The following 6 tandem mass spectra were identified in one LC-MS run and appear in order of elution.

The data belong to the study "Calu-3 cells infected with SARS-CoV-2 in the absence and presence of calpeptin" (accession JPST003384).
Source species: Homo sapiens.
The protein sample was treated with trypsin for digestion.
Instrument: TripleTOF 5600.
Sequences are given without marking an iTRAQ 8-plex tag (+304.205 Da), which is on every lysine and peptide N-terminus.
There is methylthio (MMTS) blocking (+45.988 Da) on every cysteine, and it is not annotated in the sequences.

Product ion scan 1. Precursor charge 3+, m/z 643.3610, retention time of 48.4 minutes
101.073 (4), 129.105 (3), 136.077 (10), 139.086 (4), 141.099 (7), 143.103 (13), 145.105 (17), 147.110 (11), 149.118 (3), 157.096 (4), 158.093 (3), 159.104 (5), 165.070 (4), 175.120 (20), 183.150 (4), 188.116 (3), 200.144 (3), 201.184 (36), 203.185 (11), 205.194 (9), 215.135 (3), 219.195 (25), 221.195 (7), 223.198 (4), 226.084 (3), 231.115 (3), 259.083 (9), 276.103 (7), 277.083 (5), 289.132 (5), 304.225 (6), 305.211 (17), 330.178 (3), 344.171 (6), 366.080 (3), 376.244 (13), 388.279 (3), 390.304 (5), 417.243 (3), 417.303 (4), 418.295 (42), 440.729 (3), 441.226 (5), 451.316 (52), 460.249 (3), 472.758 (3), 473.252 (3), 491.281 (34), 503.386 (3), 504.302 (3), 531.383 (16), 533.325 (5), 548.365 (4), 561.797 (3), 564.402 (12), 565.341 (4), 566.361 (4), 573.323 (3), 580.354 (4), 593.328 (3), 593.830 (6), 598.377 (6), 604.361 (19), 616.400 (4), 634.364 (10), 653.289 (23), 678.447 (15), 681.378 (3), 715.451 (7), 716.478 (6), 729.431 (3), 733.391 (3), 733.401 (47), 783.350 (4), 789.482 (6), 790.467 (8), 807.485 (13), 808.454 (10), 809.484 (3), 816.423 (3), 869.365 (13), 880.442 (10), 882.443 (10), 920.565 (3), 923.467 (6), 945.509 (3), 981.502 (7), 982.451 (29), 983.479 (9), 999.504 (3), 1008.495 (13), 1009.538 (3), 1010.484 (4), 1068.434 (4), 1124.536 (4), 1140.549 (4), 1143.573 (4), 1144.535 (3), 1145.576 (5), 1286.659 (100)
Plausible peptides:
- ADLEM(ox)QIENLK, firm, 99%
Elemental formula: C69[13C]14H142N20[15N]2O27S; Measured neutral mass: 1927.061 Da
Marked peaks:
305.211,whole tag
376.244,b1
451.316,y1
491.281,b2
564.402,y2
604.361,b3
678.447,y3
733.401,b4
789.482,y4-H2O
790.467,y4-NH3
807.485,y4
880.442,b5
920.565,y5
1008.495,b6

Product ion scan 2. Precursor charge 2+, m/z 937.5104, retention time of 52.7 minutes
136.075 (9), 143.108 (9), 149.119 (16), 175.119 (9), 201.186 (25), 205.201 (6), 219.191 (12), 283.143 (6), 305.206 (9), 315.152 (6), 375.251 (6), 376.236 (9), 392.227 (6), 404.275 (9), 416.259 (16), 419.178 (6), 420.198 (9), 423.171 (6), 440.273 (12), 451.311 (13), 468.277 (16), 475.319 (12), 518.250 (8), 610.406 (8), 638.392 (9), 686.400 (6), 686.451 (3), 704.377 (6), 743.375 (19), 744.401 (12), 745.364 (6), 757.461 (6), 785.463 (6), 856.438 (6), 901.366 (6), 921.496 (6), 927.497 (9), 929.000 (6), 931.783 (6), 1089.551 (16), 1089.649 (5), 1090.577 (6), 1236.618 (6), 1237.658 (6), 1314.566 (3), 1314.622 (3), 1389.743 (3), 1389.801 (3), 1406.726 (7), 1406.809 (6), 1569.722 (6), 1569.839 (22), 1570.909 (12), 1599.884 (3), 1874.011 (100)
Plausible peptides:
- YGLFPANYVELRQ, good, 90%
Elemental formula: C81[13C]7H132N21[15N]O23; Measured neutral mass: 1873.006 Da
Marked peaks:
136.075,Y immonium
416.259,y3
440.273,a1
468.277,b1
638.392,b3
785.463,b4
921.496,y7
929.000,parent-NH3^2
1089.551,y9
1236.618,y10
1389.743,y12-NH3
1406.726,y12
1874.011,parent

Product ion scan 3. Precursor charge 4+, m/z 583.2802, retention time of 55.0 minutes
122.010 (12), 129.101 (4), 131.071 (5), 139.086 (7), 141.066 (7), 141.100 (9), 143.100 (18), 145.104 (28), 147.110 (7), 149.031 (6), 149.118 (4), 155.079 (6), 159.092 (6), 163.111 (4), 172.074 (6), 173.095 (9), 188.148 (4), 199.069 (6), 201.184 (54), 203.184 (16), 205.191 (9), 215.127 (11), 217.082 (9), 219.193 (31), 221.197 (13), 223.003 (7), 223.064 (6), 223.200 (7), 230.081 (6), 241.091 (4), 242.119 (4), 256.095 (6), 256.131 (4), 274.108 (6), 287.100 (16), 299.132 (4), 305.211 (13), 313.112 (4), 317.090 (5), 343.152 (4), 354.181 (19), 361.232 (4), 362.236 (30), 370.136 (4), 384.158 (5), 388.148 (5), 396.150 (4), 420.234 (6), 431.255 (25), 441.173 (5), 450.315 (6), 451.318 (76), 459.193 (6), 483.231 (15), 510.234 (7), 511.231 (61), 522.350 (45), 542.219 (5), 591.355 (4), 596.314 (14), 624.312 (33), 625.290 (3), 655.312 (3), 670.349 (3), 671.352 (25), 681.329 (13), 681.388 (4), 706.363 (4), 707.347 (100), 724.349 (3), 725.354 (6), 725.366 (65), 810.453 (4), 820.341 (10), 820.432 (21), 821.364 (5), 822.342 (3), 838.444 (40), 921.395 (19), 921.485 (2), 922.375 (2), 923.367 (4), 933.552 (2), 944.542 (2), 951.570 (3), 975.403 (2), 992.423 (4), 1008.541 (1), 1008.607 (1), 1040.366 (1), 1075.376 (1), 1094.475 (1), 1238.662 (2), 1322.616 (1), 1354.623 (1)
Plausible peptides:
- GCITIIGGGDTATCCAK, firm, 99%
Elemental formula: C80[13C]14H164N24[15N]2O29S6; Measured neutral mass: 2329.092 Da
Marked peaks:
199.069,int(DT-H2O)
217.082,int(DT)
287.100,int(GGGD)
305.211,whole tag
362.236,b1
451.318,y1
483.231,a2
511.231,b2
522.350,y2
596.314,a3
624.312,b3
671.352,y3
707.347,b4-H2O
725.366,b4
810.453,a5
820.341,y4
820.432,b5-H2O
838.444,b5
921.395,y5
975.403,y6-NH3
992.423,y6
1008.541,b7

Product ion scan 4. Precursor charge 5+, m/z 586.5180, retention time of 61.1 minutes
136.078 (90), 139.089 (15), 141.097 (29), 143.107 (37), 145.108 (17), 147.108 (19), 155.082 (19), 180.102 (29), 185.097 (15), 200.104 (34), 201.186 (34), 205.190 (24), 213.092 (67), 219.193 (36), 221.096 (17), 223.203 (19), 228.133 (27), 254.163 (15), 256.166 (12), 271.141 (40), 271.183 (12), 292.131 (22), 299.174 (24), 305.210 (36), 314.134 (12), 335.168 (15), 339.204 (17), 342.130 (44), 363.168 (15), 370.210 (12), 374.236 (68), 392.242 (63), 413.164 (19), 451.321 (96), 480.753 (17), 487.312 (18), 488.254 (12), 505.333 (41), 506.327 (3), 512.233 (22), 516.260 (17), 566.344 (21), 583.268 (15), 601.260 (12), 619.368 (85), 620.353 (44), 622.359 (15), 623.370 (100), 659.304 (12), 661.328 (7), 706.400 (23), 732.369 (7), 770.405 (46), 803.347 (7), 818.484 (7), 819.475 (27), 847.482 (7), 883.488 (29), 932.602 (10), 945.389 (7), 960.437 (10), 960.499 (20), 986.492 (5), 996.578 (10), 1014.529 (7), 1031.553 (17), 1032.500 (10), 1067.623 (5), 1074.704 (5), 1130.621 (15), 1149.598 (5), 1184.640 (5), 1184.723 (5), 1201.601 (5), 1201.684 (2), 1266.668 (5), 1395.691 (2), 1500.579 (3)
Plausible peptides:
- SINPDEAVAYGAAVQAAILM(ox)GDK, firm, 99%
Elemental formula: C114[13C]14H210N32[15N]2O41S; Measured neutral mass: 2927.554 Da
Marked peaks:
136.078,Y immonium
200.104,int(GAA)
256.166,int(AAI)
271.141,int(QAA)
292.131,int(AYG)
299.174,int(AVQ)
342.130,int(PDE)
363.168,int(AYGA)
370.210,int(AAVQ)
392.242,b1
451.321,y1
487.312,b2-H2O
505.333,b2
566.344,y2
619.368,b3
623.370,y3
770.405,y4
883.488,y5
960.499,b6
996.578,y6
1031.553,b7
1067.623,y7
1130.621,b8

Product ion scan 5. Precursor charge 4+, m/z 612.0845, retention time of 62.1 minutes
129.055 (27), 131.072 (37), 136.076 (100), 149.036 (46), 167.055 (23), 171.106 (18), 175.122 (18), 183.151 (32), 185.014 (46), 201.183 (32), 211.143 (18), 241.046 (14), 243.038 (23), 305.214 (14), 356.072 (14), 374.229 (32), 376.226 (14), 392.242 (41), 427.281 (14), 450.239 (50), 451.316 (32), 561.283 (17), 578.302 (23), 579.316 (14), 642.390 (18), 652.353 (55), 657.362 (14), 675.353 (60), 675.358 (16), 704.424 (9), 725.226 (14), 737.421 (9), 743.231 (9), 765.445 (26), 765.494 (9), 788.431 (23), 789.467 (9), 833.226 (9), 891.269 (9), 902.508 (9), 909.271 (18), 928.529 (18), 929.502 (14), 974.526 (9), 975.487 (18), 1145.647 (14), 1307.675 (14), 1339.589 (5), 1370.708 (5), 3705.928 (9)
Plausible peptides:
- SPYLYPLYGLGELPQGFAR, firm, 99%
Elemental formula: C110[13C]7H173N26[15N]O30; Measured neutral mass: 2444.309 Da
Marked peaks:
136.076,Y immonium
175.122,y1
392.242,b1
450.239,y4
561.283,y5-NH3
578.302,y5
652.353,b3
675.358,y6
765.445,b4
788.431,y7
1307.675,y12

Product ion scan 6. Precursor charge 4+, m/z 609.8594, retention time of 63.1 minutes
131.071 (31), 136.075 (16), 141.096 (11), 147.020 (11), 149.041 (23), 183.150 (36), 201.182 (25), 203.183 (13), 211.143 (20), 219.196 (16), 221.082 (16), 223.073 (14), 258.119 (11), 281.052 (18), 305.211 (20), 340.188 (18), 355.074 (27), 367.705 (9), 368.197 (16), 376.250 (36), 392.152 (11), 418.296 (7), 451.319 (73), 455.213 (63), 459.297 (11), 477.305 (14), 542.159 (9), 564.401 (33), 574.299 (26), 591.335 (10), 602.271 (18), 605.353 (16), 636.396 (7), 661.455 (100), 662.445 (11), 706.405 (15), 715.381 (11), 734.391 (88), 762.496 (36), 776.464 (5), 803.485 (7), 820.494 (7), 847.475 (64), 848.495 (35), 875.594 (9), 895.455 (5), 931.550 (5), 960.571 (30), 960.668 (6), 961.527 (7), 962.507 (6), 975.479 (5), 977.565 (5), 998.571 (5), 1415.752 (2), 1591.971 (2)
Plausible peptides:
- ATQELIPIEDFITPLK, firm, 99%
Elemental formula: C99[13C]14H186N24[15N]2O32; Measured neutral mass: 2435.408 Da
Marked peaks:
183.150,int(IP-CO)
211.143,int(IP)
305.211,whole tag
340.188,int(PIE)
376.250,b1
451.319,y1
455.213,int(PIED)
477.305,b2
564.401,y2
605.353,b3
661.455,y3
706.405,a4
734.391,b4
762.496,y4
847.475,b5
875.594,y5
960.571,b6